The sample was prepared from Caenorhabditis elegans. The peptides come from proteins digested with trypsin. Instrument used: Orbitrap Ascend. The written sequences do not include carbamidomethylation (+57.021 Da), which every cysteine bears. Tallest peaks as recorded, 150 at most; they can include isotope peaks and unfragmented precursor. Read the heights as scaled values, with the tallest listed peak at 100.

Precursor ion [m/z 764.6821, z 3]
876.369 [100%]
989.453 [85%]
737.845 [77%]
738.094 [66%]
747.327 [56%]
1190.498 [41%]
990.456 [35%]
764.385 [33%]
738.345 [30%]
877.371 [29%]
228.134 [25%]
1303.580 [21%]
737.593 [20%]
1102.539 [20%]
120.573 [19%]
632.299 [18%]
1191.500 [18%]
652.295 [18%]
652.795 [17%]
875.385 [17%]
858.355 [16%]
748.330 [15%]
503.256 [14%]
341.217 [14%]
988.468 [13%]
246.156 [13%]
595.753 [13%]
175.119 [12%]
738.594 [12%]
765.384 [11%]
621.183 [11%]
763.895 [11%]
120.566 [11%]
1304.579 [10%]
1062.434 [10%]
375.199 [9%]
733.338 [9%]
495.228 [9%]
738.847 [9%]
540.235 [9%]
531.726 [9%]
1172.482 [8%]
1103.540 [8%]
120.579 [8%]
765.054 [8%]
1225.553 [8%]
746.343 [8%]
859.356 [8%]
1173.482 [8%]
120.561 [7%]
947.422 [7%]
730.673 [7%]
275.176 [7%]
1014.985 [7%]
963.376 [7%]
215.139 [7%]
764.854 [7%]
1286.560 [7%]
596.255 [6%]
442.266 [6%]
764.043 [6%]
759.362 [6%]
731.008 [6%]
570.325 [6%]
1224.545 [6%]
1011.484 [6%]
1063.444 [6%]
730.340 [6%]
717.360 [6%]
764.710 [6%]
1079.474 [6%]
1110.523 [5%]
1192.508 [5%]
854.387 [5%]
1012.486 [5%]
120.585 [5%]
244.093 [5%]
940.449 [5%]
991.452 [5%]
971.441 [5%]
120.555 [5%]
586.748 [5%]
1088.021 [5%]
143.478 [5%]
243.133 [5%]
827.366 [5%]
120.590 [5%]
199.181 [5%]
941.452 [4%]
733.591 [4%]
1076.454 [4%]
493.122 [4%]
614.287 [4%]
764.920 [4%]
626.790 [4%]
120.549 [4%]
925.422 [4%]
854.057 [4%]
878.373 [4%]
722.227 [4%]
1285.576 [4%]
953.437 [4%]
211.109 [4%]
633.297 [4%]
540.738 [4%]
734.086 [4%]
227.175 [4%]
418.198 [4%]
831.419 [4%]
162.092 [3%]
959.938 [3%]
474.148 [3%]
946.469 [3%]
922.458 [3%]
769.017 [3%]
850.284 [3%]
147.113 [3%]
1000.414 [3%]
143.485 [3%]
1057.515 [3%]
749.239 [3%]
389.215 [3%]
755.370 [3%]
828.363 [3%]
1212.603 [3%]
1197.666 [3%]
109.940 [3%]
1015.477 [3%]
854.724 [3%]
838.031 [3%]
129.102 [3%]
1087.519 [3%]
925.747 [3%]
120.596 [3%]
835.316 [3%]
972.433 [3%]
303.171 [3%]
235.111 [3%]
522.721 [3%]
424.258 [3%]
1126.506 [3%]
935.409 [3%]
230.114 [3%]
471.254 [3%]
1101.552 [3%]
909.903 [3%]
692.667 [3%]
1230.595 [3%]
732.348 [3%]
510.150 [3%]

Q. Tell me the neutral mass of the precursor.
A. It is 2291.024 Da, since (m/z − 1.00728) × 3 gives that value.

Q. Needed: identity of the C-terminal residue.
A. R (arginine).

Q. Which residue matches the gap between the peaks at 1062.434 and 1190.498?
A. Measured gap 128.064 versus residue mass 128.059: a match to glutamine (Q).

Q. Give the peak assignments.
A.
  175.119 y1+
  246.156 y2+
  375.199 y3+
  503.256 y4+
  632.299 y5+
  747.327 y6+
  876.369 y7+
  989.453 y8+
  495.228 y8++
  1102.539 y9+
  1230.595 y10+
  228.134 b2+
  341.217 b3+
  442.266 b4+
  570.325 b5+
  717.360 b6+
  947.422 b8+
  1062.434 b9+
  1190.498 b10+
  1303.580 b11+
  614.287 y5-H2O+
  858.355 y7-H2O+
  971.441 y8-H2O+
  972.433 y8-NH3+
  211.109 b2-NH3+
  424.258 b4-H2O+
  1126.506 b10-CH4SO+
  1172.482 b10-H2O+
  1285.576 b11-H2O+
  1286.560 b11-NH3+
  199.181 internal-LL-CO
  215.139 internal-LT
  227.175 internal-LL
  230.114 internal-TQ
  243.133 internal-LE
  244.093 internal-DQ
  471.254 internal-QLTQ
  474.148 internal-DDDQ
  493.122 internal-M(ox)DDD
  633.297 y5+ isotope
  748.330 y6+ isotope
  859.356 y7-H2O+ isotope
  877.371 y7+ isotope
  878.373 y7+ 2nd isotope
  990.456 y8+ isotope
  991.452 y8+ 2nd isotope
  1063.444 b9+ isotope
  1103.540 y9+ isotope
  1173.482 b10-H2O+ isotope
  1191.500 b10+ isotope
  1192.508 b10+ 2nd isotope
  1304.579 b11+ isotope

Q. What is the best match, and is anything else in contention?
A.
* VQLTQM(ox)DDDQLLEN(deam)EQEAR	0.99

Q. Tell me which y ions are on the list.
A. y1, y2, y3, y4, y5, y6, y7, y8, y9 and y10.

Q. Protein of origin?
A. Condensin complex subunit 1 (dpy-28, Q9U2M1), residues 653 to 671.

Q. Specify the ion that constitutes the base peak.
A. The peak at m/z 876.369 belongs to y7+, i.e. the last 7 residues (ENEQEAR), charge 1+.